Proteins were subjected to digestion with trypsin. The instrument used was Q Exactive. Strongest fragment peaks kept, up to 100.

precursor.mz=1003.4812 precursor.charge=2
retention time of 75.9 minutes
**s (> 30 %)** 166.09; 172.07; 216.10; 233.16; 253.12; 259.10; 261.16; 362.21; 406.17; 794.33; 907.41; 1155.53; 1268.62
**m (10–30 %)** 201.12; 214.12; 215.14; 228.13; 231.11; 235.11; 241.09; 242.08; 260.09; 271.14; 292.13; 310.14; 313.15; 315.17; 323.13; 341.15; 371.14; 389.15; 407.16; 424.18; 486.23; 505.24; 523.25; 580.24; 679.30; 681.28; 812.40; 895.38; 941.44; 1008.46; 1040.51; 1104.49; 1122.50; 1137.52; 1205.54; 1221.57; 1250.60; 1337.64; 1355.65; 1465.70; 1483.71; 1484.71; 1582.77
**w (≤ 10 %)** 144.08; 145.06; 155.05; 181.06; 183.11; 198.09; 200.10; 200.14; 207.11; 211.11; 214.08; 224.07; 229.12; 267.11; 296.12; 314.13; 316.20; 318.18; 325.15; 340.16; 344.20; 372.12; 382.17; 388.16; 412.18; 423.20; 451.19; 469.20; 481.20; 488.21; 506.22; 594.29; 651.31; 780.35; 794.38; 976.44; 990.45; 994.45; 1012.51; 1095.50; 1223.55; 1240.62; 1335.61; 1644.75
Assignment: FLTPSEHEVDISQVNGSF
Estimated probability: 99%
Molecular formula: C89H132N22O31
Error: +2.5 ppm
Residues whose order the peaks leave open: F1-L2, P4-H7
Interpreted peaks: 144.08 -> int NG-CO, 145.06 -> int GS, 166.09 -> y1, 172.07 -> int NG, 183.11 -> int IS-H2O, 198.09 -> int SQ-H2O, 200.14 -> int QV-CO, 201.12 -> int IS, 211.11 -> int EV-H2O, 214.12 -> int VN, 215.14 -> int LT, 216.10 -> int SQ, 228.13 -> int QV, 229.12 -> int EV, 233.16 -> a2, 235.11 -> y2-H2O, 241.09 -> int NGS-H2O, 253.12 -> y2, 259.10 -> int NGS, 261.16 -> b2, 267.11 -> int EH, 271.14 -> int VNG, 292.13 -> y3-H2O, 296.12 -> int PSE-H2O, 310.14 -> y3, 314.13 -> int PSE, 315.17 -> int SQV, 344.20 -> b3-H2O, 362.21 -> b3, 406.17 -> y4-H2O, 407.16 -> y4-NH3, 424.18 -> y4, 451.19 -> int PSEH, 481.20 -> int HEVD, 505.24 -> y5-H2O, 506.22 -> y5-NH3, 523.25 -> y5, 580.24 -> int PSEHE, 651.31 -> y6, 679.30 -> int PSEHEV, 794.38 -> b7-H2O, 812.40 -> b7, 941.44 -> b8, 1012.51 -> a9, 1040.51 -> b9, 1137.52 -> b10-H2O, 1155.53 -> b10, 1240.62 -> a11, 1250.60 -> b11-H2O, 1268.62 -> b11, 1337.64 -> b12-H2O, 1355.65 -> b12, 1465.70 -> b13-H2O, 1483.71 -> b13, 1484.71 -> b13 iso1, 1582.77 -> b14, 1644.75 -> y15